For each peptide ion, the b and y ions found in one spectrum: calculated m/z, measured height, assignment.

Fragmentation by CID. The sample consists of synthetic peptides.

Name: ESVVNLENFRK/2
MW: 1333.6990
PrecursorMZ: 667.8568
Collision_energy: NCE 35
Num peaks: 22
217.082 1 b2
303.214 4 y2
316.150 13 b3
403.730 1 y6++
415.219 4 b4
450.282 10 y3
460.751 21 y7++
510.285 51 y8++
529.262 3 b5
559.819 27 y9++
564.325 43 y4
594.804 4 b10++
603.336 22 y10++
642.346 7 b6
693.368 58 y5
771.388 4 b7
806.452 43 y6
885.431 1 b8
920.495 100 y7
1019.563 36 y8
1118.632 3 y9
1188.601 10 b10

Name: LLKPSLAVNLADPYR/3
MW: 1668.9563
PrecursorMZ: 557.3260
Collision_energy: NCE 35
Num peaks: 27
218.121 2 y3++
227.175 3 b2
338.182 1 y2
355.270 5 b3
362.242 2 b7++
367.695 3 y6++
411.776 8 b8++
424.717 11 y7++
435.235 29 y3
468.797 23 b9++
474.251 6 y8++
509.769 1 y9++
525.340 52 b10++
539.355 9 b5
550.262 52 y4
609.828 8 y11++
618.372 15 b12++
621.299 100 y5
652.439 2 b6
658.354 7 y12++
722.401 9 y13++
723.476 13 b7
734.383 12 y6
748.430 1 b14++
822.545 12 b8
848.426 13 y7
936.588 8 b9

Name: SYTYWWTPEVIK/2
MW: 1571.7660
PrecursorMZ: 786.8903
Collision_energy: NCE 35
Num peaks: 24
251.103 3 b2
260.197 4 y2
343.708 1 y6++
352.150 6 b3
359.265 5 y3
488.308 3 y4
515.214 7 b4
529.787 2 y8++
585.361 30 y5
611.319 4 y9++
661.843 13 y10++
686.408 43 y6
701.293 100 b5
743.374 41 y11++
872.488 46 y7
887.372 15 b6
988.420 11 b7
1058.567 39 y8
1085.473 4 b8
1214.515 6 b9
1221.630 6 y9
1313.584 8 b10
1322.678 4 y10
1426.668 6 b11

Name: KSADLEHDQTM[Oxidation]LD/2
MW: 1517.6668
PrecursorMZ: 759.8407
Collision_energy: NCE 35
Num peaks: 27
247.129 2 y2
394.164 6 y3
402.198 14 b4
495.212 7 y4
512.738 3 b9++
515.282 9 b5
559.245 2 y9++
563.262 9 b10++
616.759 2 y10++
623.271 6 y5
636.780 90 b11++
644.325 23 b6
652.277 13 y11++
693.322 100 b12++
695.793 5 y12++
738.297 8 y6
781.384 20 b7
875.356 25 y7
896.411 31 b8
1004.399 10 y8
1024.469 24 b9
1117.483 19 y9
1125.517 16 b10
1232.510 3 y10
1272.552 2 b11
1303.547 4 y11
1390.579 10 y12

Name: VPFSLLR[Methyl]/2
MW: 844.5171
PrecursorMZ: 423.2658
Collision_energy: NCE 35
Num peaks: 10
189.135 1 y1
197.128 5 b2
302.219 2 y2
325.205 8 y5++
344.197 2 b3
373.732 100 y6++
415.303 4 y3
502.335 8 y4
649.403 21 y5
746.456 6 y6

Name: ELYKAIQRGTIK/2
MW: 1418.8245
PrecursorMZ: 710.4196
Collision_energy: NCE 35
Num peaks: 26
243.134 6 b2
260.197 3 y2
361.245 6 y3
406.197 6 b3
418.266 8 y4
443.777 6 y8++
501.790 6 b8++
507.825 25 y9++
534.292 6 b4
574.367 19 y5
580.825 22 b10++
589.356 67 y10++
605.329 17 b5
637.367 61 b11++
645.898 100 y11++
702.426 31 y6
718.413 6 b6
815.510 53 y7
846.472 3 b7
886.547 97 y8
1002.573 11 b8
1014.642 25 y9
1059.595 3 b9
1160.642 11 b10
1177.705 8 y10
1273.726 11 b11

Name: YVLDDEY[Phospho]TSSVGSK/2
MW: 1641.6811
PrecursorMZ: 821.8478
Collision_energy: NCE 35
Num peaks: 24
263.139 16 b2
291.166 15 y3
376.223 7 b3
390.235 6 y4
454.692 1 y8++
477.267 8 y5
491.250 8 b4
564.299 13 y6
576.726 9 y10++
606.277 6 b5
634.240 2 y11++
665.346 27 y7
690.782 100 y12++
735.320 5 b6
740.316 5 y13++
908.376 31 y8
978.349 7 b7
1037.419 16 y9
1079.397 3 b8
1152.446 37 y10
1166.429 1 b9
1267.473 52 y11
1352.529 3 b11
1380.557 36 y12

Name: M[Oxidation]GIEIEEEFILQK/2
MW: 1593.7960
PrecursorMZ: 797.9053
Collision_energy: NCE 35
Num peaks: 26
275.171 9 y2
318.148 34 b3
388.255 41 y3
389.229 9 y6++
447.191 31 b4
453.750 6 y7++
501.340 28 y4
518.271 6 y8++
560.275 22 b5
639.335 9 y10++
648.408 41 y5
689.317 22 b6
695.877 12 y11++
777.451 47 y6
818.360 16 b7
906.493 38 y7
947.403 16 b8
1035.536 94 y8
1094.471 22 b9
1148.620 56 y9
1207.555 47 b10
1277.662 100 y10
1320.639 19 b11
1390.746 6 y11
1447.768 12 y12
1448.698 22 b12